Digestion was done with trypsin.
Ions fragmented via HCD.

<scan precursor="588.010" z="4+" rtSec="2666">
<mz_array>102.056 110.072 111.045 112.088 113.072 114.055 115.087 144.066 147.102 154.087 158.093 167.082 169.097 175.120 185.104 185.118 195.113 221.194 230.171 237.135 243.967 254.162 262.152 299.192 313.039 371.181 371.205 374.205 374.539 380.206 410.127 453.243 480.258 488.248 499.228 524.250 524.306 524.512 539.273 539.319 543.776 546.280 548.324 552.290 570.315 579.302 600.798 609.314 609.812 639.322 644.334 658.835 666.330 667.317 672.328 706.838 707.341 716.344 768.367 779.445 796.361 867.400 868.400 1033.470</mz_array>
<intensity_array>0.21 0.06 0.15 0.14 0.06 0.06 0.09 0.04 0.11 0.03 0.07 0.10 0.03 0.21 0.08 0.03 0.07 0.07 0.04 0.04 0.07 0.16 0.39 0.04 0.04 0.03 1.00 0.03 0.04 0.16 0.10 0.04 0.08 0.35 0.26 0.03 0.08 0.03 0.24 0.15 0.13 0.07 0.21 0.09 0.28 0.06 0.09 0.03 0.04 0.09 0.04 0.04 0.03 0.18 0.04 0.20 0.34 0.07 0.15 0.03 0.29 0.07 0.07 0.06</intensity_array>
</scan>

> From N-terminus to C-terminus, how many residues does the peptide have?
A total of 21 residues.

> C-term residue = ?
The residue is arginine (R).

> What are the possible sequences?
(ac)-ADRGGPAEAPS(ph)PRGS(ph)PRPESR
Reliability: 0.99

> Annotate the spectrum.
y6++: 371.21
y2+: 262.15
y4+: 488.25
b8+: 796.36
b5+: 499.23
y1+: 175.12
E immonium: 102.06
b7+: 667.32
a8+: 768.37
R-NH3 immonium: 112.09
a7+: 639.32
int(PRPE): 480.26
y1-NH3+: 158.09
b9+ isotope: 868.40
b9+: 867.40
b11-H3PO4+: 1033.47
b1+: 114.06
b14-H3PO4++: 672.33

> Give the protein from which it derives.
Transmembrane protein 245 (Tmem245, B1AZA5), residues 2 to 22.